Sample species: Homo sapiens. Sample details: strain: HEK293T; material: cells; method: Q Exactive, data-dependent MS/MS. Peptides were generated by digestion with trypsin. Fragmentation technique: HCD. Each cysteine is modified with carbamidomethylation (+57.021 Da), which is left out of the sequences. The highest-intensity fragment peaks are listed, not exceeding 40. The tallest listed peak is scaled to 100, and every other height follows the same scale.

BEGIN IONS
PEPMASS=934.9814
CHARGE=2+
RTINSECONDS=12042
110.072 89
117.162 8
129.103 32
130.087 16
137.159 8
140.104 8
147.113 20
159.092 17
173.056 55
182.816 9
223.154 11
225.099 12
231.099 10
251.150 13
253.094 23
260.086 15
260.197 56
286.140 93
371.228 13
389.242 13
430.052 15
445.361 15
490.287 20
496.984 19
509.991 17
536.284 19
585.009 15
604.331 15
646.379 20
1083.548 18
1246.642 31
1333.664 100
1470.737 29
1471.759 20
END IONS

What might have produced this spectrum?
#1 [+43.0058]-ELLHSQNTWLNTELK	99%

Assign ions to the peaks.
- Imm-H, 110.072
- y1-H2O, 129.103
- y1-NH3, 130.087
- y1, 147.113
- Imm-W, 159.092
- b1, 173.056
- internal LH-CO, 223.154
- internal HS, 225.099
- internal TE, 231.099
- internal LH, 251.150
- y2, 260.197
- b2, 286.140
- a3, 371.228
- y3, 389.242
- y4, 490.287
- b4, 536.284
- y5, 604.331
- y10, 1246.642
- y12, 1470.737